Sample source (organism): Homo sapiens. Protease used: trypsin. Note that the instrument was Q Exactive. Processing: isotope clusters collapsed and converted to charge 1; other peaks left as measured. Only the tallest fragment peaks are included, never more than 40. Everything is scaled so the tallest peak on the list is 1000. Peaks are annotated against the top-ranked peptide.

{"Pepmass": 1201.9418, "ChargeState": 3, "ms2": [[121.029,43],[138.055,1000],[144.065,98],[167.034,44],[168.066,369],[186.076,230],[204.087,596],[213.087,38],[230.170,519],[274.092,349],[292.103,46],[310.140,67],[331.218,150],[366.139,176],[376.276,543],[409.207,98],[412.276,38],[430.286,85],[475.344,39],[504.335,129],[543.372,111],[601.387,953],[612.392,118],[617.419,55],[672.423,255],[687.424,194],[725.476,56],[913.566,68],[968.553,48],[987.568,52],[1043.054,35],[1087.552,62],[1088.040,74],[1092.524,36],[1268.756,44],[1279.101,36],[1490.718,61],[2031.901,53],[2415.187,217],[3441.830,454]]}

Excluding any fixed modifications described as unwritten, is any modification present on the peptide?
Reportable modification: yes; a TMT 6/10/11-plex tag on the N-terminus, phosphorylation on S4, a TMT 6/10/11-plex tag on K12, oxidation on M13 and a TMT 6/10/11-plex tag on K24.

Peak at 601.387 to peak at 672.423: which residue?
Here the gap is 71.036, a match for alanine (A) with its residue mass of 71.037.

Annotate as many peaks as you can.
y1 +K(tmt) = 376.276, y2 +Q = 504.335, y3 +P = 601.387, y4 +A = 672.423, y6 +IQ = 913.566, y9 +QNI = 1268.756, b1 +(tmt)-T = 331.218, b2 +V = 430.286, b3 +L = 543.372, b2-18 = 412.276, b4-98 = 612.392, b5-98 = 725.476, b7-98 = 987.568, cleaved tag = 230.170

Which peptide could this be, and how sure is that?
#1 (tmt)-TVLS(ph)LFDEEEDK(tmt)M(ox)EDQNIIQAPQK(tmt) - 99%